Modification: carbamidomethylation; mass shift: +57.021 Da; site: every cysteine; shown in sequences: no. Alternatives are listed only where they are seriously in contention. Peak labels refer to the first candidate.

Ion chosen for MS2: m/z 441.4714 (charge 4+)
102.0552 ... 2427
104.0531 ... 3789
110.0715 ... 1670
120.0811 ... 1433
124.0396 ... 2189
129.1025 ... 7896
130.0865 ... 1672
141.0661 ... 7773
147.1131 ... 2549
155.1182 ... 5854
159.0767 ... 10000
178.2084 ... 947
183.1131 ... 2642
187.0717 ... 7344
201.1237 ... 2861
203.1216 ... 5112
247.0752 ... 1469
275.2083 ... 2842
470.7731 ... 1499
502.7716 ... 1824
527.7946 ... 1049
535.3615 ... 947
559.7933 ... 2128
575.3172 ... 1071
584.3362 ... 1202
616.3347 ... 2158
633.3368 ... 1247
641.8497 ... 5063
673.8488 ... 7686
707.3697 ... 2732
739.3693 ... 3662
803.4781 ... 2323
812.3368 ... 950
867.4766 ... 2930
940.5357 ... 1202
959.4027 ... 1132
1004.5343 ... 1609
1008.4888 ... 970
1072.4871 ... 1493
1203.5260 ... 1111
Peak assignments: y_1+ = 147.1131; y_2+ = 275.2083; y_4+ = 535.3615; y_7+ = 867.4766; y_8+ = 1004.5343; y_8++ = 502.7716; y_9++ = 559.7933; y_10++ = 616.3347; y_11++ = 673.8488; y_12++ = 739.3693; b_2+ = 187.0717; y_1-H2O+ = 129.1025; y_1-NH3+ = 130.0865; y_7-CH4SO+ = 803.4781; y_8-CH4SO+ = 940.5357; y_8-CH4SO++ = 470.7731; y_9-CH4SO++ = 527.7946; y_10-CH4SO++ = 584.3362; y_11-CH4SO++ = 641.8497; y_12-CH4SO++ = 707.3697; a_2+ = 159.0767; int. MD = 247.0752; imm. E = 102.0552; imm. M = 104.0531; imm. H = 110.0715; imm. F = 120.0811
Interpretation: GEVMDLNHGQM(ox)FLKK (99%)
Modifications: oxidation on M11
Molecular formula: C76H123N21O23S2
Calculated mass: 1761.8542 Da
Error: +1.3 ppm
Share of listed intensity explained: 70%
Bonds covered: 10 of 14
Residues the ladder does not order: G1-E2, G9-M11, F12-L13

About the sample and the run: The sample was prepared from Borreliella burgdorferi. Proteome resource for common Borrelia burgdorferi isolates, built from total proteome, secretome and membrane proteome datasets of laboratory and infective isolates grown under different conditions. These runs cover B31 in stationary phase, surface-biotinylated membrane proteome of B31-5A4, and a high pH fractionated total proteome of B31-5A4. The sample: run type: fraction series; strain: B31-5A4; extract: total proteome, high pH reversed-phase fractionation; fraction: fraction 8.